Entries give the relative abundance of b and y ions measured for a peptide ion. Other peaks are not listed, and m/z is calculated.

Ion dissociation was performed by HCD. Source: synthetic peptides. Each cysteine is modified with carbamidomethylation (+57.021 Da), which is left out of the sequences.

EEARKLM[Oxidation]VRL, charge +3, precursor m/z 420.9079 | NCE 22
<peaks>
501.816 <1000> "y8^2+"
566.337 <250> "y9^2+"
</peaks>

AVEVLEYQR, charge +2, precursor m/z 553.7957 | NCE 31
<peaks>
171.113 <560> "b2"
175.119 <150> "y1"
300.155 <490> "b3"
303.178 <80> "y2"
354.687 <50> "y5^2+"
399.224 <110> "b4"
466.241 <410> "y3"
512.308 <10> "b5"
595.283 <590> "y4"
708.367 <1000> "y5"
807.436 <660> "y6"
936.479 <800> "y7"
</peaks>

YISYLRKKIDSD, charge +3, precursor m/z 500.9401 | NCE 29
<peaks>
277.155 <179> "b2"
364.187 <71> "b3"
431.243 <89> "y7^2+"
487.785 <107> "y8^2+"
569.317 <71> "y9^2+"
612.833 <1000> "y10^2+"
669.375 <143> "y11^2+"
861.479 <54> "y7"
</peaks>

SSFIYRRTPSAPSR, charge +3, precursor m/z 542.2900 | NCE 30
<peaks>
175.071 <314> "b2"
175.119 <1000> "y1"
180.106 <29> "y3^2+"
307.666 <200> "y6^2+"
322.140 <229> "b3"
358.190 <57> "y7^2+"
359.204 <257> "y3"
430.241 <171> "y4"
435.224 <86> "b4"
436.241 <200> "y8^2+"
455.748 <457> "b7^2+"
506.272 <543> "b8^2+"
514.291 <57> "y9^2+"
517.273 <200> "y5"
595.823 <57> "y10^2+"
598.315 <143> "b10^2+"
614.326 <800> "y6"
633.833 <514> "b11^2+"
715.373 <200> "y7"
725.875 <800> "b13^2+"
</peaks>

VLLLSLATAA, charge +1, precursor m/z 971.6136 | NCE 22
<peaks>
326.244 <135> "b3"
439.328 <115> "b4"
446.261 <77> "y5"
526.360 <385> "b5"
533.293 <173> "y6"
639.444 <596> "b6"
646.377 <96> "y7"
710.481 <1000> "b7"
759.461 <115> "y8"
811.529 <692> "b8"
882.566 <673> "b9"
</peaks>

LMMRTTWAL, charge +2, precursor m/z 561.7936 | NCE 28
<peaks>
132.102 <580> "y1"
203.139 <470> "y2"
245.132 <160> "b2"
367.688 <20> "b6^2+"
389.218 <30> "y3"
460.728 <140> "b7^2+"
496.246 <80> "b8^2+"
532.273 <80> "b4"
633.321 <50> "b5"
734.369 <450> "b6"
878.455 <850> "y7"
920.448 <930> "b7"
991.485 <1000> "b8"
1009.496 <220> "y8"
</peaks>

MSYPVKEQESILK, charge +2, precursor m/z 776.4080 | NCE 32
<peaks>
147.113 <360> "y1"
219.080 <260> "b2"
260.197 <400> "y2"
373.281 <40> "y3"
382.143 <100> "b3"
460.313 <130> "y4"
479.196 <60> "b4"
487.779 <160> "y8^2+"
537.314 <70> "y9^2+"
546.755 <20> "b9^2+"
578.264 <30> "b5"
585.840 <1000> "y10^2+"
589.356 <60> "y5"
590.271 <50> "b10^2+"
667.372 <370> "y11^2+"
706.359 <10> "b6"
710.888 <100> "y12^2+"
717.414 <100> "y6"
835.402 <30> "b7"
846.457 <240> "y7"
963.460 <30> "b8"
974.552 <330> "y8"
1073.620 <130> "y9"
1092.503 <40> "b9"
1170.673 <590> "y10"
1179.535 <80> "b10"
1292.619 <50> "b11"
1333.736 <40> "y11"
1405.703 <20> "b12"
1420.768 <30> "y12"
</peaks>

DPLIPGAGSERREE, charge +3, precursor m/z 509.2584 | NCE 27
<peaks>
148.060 <10> "y1"
213.087 <40> "b2"
326.171 <230> "b3"
439.255 <60> "b4"
495.734 <10> "y9^2+"
544.260 <1000> "y10^2+"
600.802 <170> "y11^2+"
657.344 <120> "y12^2+"
</peaks>

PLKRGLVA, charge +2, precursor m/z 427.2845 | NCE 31
<peaks>
189.123 <140> "y2"
211.144 <140> "b2"
333.227 <250> "b6^2+"
378.758 <60> "y7^2+"
382.761 <700> "b7^2+"
495.340 <50> "b4"
515.330 <120> "y5"
552.362 <70> "b5"
643.425 <1000> "y6"
665.446 <330> "b6"
756.509 <930> "y7"
764.514 <80> "b7"
</peaks>

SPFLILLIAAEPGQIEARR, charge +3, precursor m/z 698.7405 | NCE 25
<peaks>
175.119 <20> "y1"
185.092 <120> "b2"
332.160 <270> "b3"
402.257 <10> "y3"
445.245 <300> "b4"
463.762 <90> "y8^2+"
528.283 <60> "y9^2+"
558.329 <240> "b5"
563.802 <190> "y10^2+"
599.320 <350> "y11^2+"
655.862 <650> "y12^2+"
671.413 <180> "b6"
712.404 <680> "y13^2+"
768.946 <1000> "y14^2+"
784.497 <130> "b7"
825.489 <860> "y15^2+"
882.031 <330> "y16^2+"
897.581 <40> "b8"
926.517 <20> "y8"
955.565 <280> "y17^2+"
968.618 <20> "b9"
1004.091 <20> "y18^2+"
</peaks>

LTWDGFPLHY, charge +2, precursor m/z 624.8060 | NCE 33
<peaks>
182.081 <10> "y1"
215.139 <290> "b2"
319.140 <720> "y2"
432.224 <60> "y3"
516.245 <30> "b4"
517.740 <30> "y8^2+"
529.277 <1000> "y4"
676.345 <150> "y5"
733.367 <510> "y6"
848.394 <740> "y7"
1034.473 <530> "y8"
1135.521 <140> "y9"
</peaks>

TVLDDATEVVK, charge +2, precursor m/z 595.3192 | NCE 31
<peaks>
147.113 <53> "y1"
201.123 <754> "b2"
246.181 <53> "y2"
314.207 <35> "b3"
345.250 <70> "y3"
474.292 <53> "y4"
575.340 <70> "y5"
646.377 <123> "y6"
761.404 <246> "y7"
876.431 <491> "y8"
989.515 <1000> "y9"
</peaks>

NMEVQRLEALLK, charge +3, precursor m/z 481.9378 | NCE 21
<peaks>
147.113 <20> "y1"
246.091 <110> "b2"
375.133 <30> "b3"
421.777 <40> "y7^2+"
444.318 <20> "y4"
485.806 <100> "y8^2+"
535.340 <370> "y9^2+"
573.361 <10> "y5"
599.861 <1000> "y10^2+"
665.382 <160> "y11^2+"
</peaks>